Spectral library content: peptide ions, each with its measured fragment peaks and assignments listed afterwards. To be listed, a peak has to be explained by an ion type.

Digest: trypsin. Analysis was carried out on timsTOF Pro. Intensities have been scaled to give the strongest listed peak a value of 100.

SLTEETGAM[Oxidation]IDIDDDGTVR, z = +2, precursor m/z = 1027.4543
2053.907[100] precursor | 1118.528[15] y10 | 662.309[13] y6 | 1005.443[10] y9 | 1049.463[10] b10 | 918.387[9] b9-H2O |
1494.659[8] y14 | 1393.609[8] y13 | 560.253[8] b5 | 789.354[8] b8 | 995.462[7] precursor-CH4SO++ | 1018.466[7] precursor-H2O++ |
771.341[7] b8-H2O | 777.333[6] y7 | 1265.555[6] y11 | 431.217[6] b4 | 718.320[6] b7 | 1606.707[5] y15-NH3 |
643.287[4] b6-H2O | 1336.615[4] y12 | 1277.574[4] b12 | 661.304[4] b6 | 936.390[4] b9 | 1031.462[3] b10-H2O |
868.384[2] y16-NH3++ | 1164.495[2] b11 | 975.428[2] y18-NH3++ | 432.248[1] y4
Assignment confidence: 99%

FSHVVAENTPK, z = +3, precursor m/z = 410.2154
372.170[100] b3 | 659.329[92] y6 | 570.289[81] y5-H2O | 471.229[76] b4 | 758.407[73] y7 | 857.471[51] y8 |
459.252[50] y4 | 839.448[43] y8-H2O | 740.383[36] y7-H2O | 588.294[36] y5 | 244.167[22] y2 | 441.242[22] y4-H2O |
324.167[19] internal SHV | 300.152[11] internal VAE | 867.393[9] b8-NH3 | 884.424[8] b8
Assignment confidence: 99%

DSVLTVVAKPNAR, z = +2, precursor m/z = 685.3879
955.555[100] y9 | 755.440[94] y7 | 854.515[53] y8 | 585.350[39] y5 | 457.248[31] y4 | 498.254[29] b5-H2O |
597.321[23] b6-H2O | 516.259[23] b5 | 938.529[22] y9-NH3 | 656.375[18] y6 | 415.214[14] b4 | 568.314[13] y5-NH3 |
284.125[13] b3-H2O | 413.274[9] internal VLTV | 639.355[9] y6-NH3 | 738.424[8] y7-NH3 | 627.871[7] y12++ | 1068.644[7] y10 |
302.135[7] b3 | 837.499[6] y8-NH3 | 525.819[6] y10-H2O++ | 767.419[5] b8-H2O | 615.326[4] b6
Assignment confidence: 99%